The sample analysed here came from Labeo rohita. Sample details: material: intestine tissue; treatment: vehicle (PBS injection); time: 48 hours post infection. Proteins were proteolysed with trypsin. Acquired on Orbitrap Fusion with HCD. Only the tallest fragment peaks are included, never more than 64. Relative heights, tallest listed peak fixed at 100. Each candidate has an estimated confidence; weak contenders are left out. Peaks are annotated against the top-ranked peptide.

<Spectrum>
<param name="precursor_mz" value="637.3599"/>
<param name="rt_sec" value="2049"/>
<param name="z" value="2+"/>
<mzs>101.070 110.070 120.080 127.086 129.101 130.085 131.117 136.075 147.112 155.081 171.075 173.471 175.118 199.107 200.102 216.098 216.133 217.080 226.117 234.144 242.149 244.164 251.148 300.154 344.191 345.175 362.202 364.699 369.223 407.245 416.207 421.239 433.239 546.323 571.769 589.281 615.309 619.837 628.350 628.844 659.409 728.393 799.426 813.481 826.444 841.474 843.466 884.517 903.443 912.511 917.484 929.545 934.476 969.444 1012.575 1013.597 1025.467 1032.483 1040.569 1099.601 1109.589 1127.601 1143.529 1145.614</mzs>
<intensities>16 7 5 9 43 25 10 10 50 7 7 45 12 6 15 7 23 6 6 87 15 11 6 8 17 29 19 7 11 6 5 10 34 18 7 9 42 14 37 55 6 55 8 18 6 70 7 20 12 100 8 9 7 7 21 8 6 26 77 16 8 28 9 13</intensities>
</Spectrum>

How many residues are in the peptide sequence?
Residues: 11.

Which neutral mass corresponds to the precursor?
It is 1272.705 Da, since (m/z − 1.00728) × 2 gives that value.

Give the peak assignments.
mz,ion
147.112,y1 +K
234.144,y2 +S
362.202,y3 +Q
433.239,y4 +A
546.323,y5 +L
659.409,y6 +I
917.484,y8 +EE
615.309,b5
728.393,b6 +I
364.699,b6++
841.474,b7 +L
421.239,b7++
912.511,b8 +A
1040.569,b9 +Q
1127.601,b10 +S
129.101,y1-H2O
130.085,y1-NH3
216.133,y2-H2O
344.191,y3-H2O
345.175,y3-NH3
1109.589,b10-H2O
813.481,a7
884.517,a8
1012.575,a9
1099.601,a10
628.350,parent-H2O++
628.844,parent-NH3++
200.102,internal-AQ
216.098,internal-QS
101.070,immonium Q

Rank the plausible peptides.
LSREEILAQSK
Est. probability: 99%